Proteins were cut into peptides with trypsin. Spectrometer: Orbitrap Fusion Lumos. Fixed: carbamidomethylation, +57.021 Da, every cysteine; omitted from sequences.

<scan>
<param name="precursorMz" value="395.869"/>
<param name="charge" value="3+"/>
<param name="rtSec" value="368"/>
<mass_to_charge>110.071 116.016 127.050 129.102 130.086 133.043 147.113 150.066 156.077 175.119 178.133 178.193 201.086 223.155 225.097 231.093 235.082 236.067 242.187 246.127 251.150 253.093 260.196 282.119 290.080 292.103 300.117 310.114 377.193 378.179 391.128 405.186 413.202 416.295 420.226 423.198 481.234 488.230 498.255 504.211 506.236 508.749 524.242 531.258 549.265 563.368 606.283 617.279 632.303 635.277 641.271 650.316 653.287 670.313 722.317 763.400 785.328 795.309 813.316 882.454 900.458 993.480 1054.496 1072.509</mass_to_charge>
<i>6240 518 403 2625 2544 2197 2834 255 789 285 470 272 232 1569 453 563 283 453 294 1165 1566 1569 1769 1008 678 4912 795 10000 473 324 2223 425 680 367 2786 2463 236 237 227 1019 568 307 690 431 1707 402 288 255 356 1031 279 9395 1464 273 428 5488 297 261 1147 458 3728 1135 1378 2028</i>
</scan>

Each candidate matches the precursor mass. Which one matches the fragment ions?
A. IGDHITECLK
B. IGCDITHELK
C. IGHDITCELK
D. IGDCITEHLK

Choose A, IGDHITECLK. The number of matched b and y ions is 9 for A, 3 for B, 7 for C and 4 for D.

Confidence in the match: very high
Peak annotations:
110.071  imm(H)
129.102  y1-H2O
130.086  y1-NH3
133.043  imm(C(cam))
147.113  y1
223.155  internal-HI-CO
225.097  internal-DH-CO
242.187  y2-H2O
251.150  internal-HI
253.093  internal-DH
260.196  y2
290.080  internal-EC
310.114  internal-GDH
391.128  internal-TEC
405.186  b4-H2O
420.226  y3
423.198  b4
504.211  internal-ITEC
531.258  y4-H2O
549.265  y4
632.303  y5-H2O
650.316  y5
763.400  y6
882.454  y7-H2O
900.458  y7
1054.496  y9-H2O
1072.509  y9